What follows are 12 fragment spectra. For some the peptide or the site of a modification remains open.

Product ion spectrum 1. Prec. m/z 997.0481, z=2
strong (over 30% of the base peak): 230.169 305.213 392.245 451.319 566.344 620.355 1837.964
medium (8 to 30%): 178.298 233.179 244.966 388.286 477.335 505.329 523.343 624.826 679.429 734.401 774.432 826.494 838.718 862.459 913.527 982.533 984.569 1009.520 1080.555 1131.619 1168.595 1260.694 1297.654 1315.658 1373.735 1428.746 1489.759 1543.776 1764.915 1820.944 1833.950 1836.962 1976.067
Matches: {"[+304.2071]-SLN[+0.9840]NQFASFIDK[+304.2071]": "99%"}
Error: +0.2 ppm
Fragment annotation: b3 620.355, y1 451.319, b1 392.245, y2 566.344, cleaved tag 305.213, y3 679.429, y9 1373.735, b2 505.329, y5 913.527, b5 862.459, y6 984.569, b4 734.401, b6 1009.520, a2 477.335, b7 1080.555, y4 826.494

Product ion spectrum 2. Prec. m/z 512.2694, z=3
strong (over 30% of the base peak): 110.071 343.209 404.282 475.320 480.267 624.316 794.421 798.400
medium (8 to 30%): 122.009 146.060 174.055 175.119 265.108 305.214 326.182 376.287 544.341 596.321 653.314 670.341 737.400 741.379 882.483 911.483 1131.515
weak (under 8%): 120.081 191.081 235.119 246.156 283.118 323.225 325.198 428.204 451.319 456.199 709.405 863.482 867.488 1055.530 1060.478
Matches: {"[+304.2071]-VAC[+45.9877]IGAW[+3.9949]HPAR": "40%"}
Fragment annotation: b3 624.316, y3 343.209, b2 475.320, y7 798.400, y4 480.267, b5 794.421, immonium H 110.071, b1 404.282, y1 175.119, y5 670.341, b4 737.400, y5-NH3 653.314, y3-NH3 326.182, y10 1131.515, y6 741.379, a3 596.321, a1 376.287, y8 911.483, cleaved tag 305.214, b7 1055.530, y9 1060.478, a4 709.405, y3-H2O 325.198, internal GAW[+3.9949]H 456.199, internal HP 235.119, y2 246.156

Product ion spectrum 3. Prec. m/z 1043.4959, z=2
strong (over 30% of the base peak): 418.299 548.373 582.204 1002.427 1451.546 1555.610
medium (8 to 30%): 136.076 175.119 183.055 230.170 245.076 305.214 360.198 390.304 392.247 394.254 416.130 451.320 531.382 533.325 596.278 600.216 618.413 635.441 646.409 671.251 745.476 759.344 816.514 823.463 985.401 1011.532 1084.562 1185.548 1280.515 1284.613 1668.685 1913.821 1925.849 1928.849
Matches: {"[+304.2071]-LVAW[+31.9898]YDNEYGYSNR": "40%"}
Fragment annotation: y8 1002.427, b1 418.299, cleaved tag 305.214, y6 759.344, b6 1084.562, a1 390.304, y13 1668.685, y1 175.119, immonium Y 136.076, y5 596.278, y10 1280.515, y8-NH3 985.401

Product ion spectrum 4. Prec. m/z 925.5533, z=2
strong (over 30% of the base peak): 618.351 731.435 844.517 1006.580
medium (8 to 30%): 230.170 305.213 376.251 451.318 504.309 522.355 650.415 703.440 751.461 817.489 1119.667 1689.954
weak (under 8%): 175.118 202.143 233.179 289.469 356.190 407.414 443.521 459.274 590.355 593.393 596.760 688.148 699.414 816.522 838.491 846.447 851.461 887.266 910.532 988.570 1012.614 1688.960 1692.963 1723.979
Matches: {"[+304.2071]-AQNIIPASTGAAK[+304.2071]": "99%"}
Error: +0.1 ppm
Fragment annotation: y8 1006.580, b5 844.517, b4 731.435, b3 618.351, y1 451.318, a4 703.440, b1 376.251, y9 1119.667, b2 504.309, y2 522.355, cleaved tag 305.213, y4 650.415, y5 751.461, a5 816.522, y6 838.491, y3 593.393, a3 590.355, y8-H2O 988.570, internal QNI 356.190, b7 1012.614

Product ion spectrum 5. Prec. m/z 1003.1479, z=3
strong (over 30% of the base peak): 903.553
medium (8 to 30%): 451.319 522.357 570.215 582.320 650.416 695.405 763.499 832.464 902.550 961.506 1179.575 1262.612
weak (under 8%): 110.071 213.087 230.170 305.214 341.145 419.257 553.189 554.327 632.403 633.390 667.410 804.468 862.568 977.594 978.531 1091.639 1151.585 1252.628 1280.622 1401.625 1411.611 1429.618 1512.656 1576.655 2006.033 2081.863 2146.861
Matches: {"[+304.2071]-NYLHEW[+31.9898]TC[+45.9877]M[+15.9949]PDQNDVIQAK[+304.2071]": "40%"}
Fragment annotation: b3 695.405, y2 522.357, y1 451.319, y3 650.416, y4 763.499, b4 832.464, b2 582.320, b6 1179.575, b5 961.506, b7-H2O 1262.612, internal PDQND 570.215, b1 419.257, y3-NH3 633.390, b7 1280.622, b8 1429.618, immonium H 110.071, cleaved tag 305.214, a8 1401.625, b9-CH4SO 1512.656, y5 862.568, a7 1252.628, a2 554.327, a3 667.410, b9 1576.655, y3-H2O 632.403, a4 804.468, y6 977.594, internal PDQ 341.145, b8-H2O 1411.611, b14-CH4SO 2081.863, a6 1151.585, internal PD 213.087, y7 1091.639

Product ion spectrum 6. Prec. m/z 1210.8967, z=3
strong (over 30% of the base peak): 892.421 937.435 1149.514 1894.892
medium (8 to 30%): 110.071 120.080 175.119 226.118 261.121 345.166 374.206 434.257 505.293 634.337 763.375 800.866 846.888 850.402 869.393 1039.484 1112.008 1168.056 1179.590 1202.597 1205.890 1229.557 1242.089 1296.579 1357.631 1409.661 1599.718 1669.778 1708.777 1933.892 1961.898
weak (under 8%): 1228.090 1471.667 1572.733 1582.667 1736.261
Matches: {"[+304.2071]-EAEEEFW[+3.9949]QNQHPQPYIFPDSPGGTSFER": "90%"}
Error: +0.6 ppm
Protein match: NADH dehydrogenase [ubiquinone] 1 beta subcomplex subunit 9 (Ndufb9, Q9CQJ8)
Fragment annotation: y9 937.435, y11 1149.514, y17 1894.892, b5 892.421, y12 1296.579, immonium H 110.071, y15 1669.778, b6 1039.484, b1 434.257, y3^2+ 226.118, b3 634.337, y1 175.119, immonium F 120.080, b10 1599.718, b13 1961.898, b4 763.375, y13 1409.661, y4-NH3^2+ 261.121, internal PYI 374.206, b2 505.293, b8 1357.631, b7 1229.557, b16^2+ 1168.056, a13 1933.892, y8 850.402, b9 1471.667, y14 1572.733

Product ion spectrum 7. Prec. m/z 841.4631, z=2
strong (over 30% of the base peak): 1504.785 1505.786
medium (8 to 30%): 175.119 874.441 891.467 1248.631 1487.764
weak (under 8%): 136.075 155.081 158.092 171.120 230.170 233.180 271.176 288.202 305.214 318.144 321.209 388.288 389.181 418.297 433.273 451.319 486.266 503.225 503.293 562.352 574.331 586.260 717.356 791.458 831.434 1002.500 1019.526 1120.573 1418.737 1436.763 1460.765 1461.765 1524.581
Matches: none found

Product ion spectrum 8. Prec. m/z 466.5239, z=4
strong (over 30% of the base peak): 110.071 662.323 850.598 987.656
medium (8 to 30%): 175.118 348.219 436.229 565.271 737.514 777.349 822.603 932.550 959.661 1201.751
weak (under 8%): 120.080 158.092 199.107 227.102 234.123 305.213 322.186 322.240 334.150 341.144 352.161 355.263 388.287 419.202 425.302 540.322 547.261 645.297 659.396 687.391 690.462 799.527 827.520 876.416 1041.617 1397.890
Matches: {"[+304.2071]-K[+304.2071]LHVDPENFR": "99%"}
Error: +0.3 ppm
Fragment annotation: y5 662.323, b2 850.598, b3 987.656, immonium H 110.071, b1 737.514, a3 959.661, b5 1201.751, a2 822.603, y4 565.271, y6 777.349, y3 436.229, y1 175.118, y5-NH3 645.297, internal PEN 341.144, y7 876.416, immonium F 120.080, cleaved tag 305.213, internal HVD 352.161, internal PE 227.102, y3-NH3 419.202, y4-H2O 547.261, internal PE-CO 199.107, y2 322.186, y1-NH3 158.092

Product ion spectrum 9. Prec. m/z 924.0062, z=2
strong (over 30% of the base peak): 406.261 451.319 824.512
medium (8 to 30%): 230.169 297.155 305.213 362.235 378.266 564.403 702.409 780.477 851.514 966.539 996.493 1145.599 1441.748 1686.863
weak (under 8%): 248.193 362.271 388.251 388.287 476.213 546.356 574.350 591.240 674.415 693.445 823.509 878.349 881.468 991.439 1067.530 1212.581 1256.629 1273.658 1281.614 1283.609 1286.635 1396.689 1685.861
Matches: unknown

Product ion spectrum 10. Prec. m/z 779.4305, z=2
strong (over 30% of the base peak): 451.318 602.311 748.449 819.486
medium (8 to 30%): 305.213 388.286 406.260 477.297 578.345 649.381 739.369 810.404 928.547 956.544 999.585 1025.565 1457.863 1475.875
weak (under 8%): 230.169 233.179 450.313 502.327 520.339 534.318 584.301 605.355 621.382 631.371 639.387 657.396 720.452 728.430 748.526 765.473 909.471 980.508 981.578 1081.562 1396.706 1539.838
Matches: {"[+304.2071]-TATAVAHC[+47.9847]K[+304.2071]": "40%"}
Fragment annotation: y1 451.318, b6 819.486, b5 748.449, y2 602.311, b4 649.381, b7 956.544, cleaved tag 305.213, b3 578.345, a7 928.547, y3 739.369, b2 477.297, b1 406.260, y4 810.404, y2-H2O 584.301, a5 720.452, y5 909.471, a4 621.382, b4-H2O 631.371, y6 980.508, y7 1081.562

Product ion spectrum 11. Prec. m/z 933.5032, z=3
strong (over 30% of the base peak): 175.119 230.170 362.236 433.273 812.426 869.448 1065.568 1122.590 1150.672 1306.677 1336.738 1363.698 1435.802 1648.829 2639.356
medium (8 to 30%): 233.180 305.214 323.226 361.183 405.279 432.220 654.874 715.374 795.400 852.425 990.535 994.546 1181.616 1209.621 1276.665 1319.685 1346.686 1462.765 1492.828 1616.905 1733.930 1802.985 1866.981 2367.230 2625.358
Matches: {"[+304.2071]-GAP[+15.9949]GK[+304.2071]DGEVGPSGPVGPP[+15.9949]GLAGER": "70%"}
Fragment annotation: y9 869.448, y15 1363.698, y8 812.426, y18 1648.829, b2 433.273, y14 1306.677, b9 1435.802, b6 1150.672, b8 1336.738, y1 175.119, y11 1065.568, b1 362.236, y12 1122.590, cleaved tag 305.214, y16 1462.765, y7 715.374, a2 405.279, y8-NH3 795.400, b13 1733.930, b10 1492.828, y9-NH3 852.425, y13 1209.621, y3 361.183, y4 432.220

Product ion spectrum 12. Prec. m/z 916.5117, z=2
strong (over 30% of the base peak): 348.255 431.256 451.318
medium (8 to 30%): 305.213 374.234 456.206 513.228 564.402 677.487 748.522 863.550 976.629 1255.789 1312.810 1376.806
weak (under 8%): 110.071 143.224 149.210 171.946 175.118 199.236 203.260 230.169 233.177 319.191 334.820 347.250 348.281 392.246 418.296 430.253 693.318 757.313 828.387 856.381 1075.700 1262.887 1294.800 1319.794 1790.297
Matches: {"[+304.2071]-C[+47.9847]GPM[+15.9949]VLDALIK[+304.2071]": "25%", "[+304.2071]-C[+47.9847]GP[+15.9949]MVLDALIK[+304.2071]": "10%"}
Fragment annotation (first sequence): y1 451.318, y2 564.402, y10-CH4SO 1312.810, y5 863.550, y6 976.629, cleaved tag 305.213, y4 748.522, b2 513.228, y9-CH4SO 1255.789, b1 456.206, y10 1376.806, y3 677.487, b4 757.313, b5 856.381, b4-CH4SO 693.318, y9 1319.794, y7 1075.700, a5 828.387

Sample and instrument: This one is from Mus musculus. Digestion of the proteins employed trypsin. The instrument in this experiment was Orbitrap Fusion Lumos.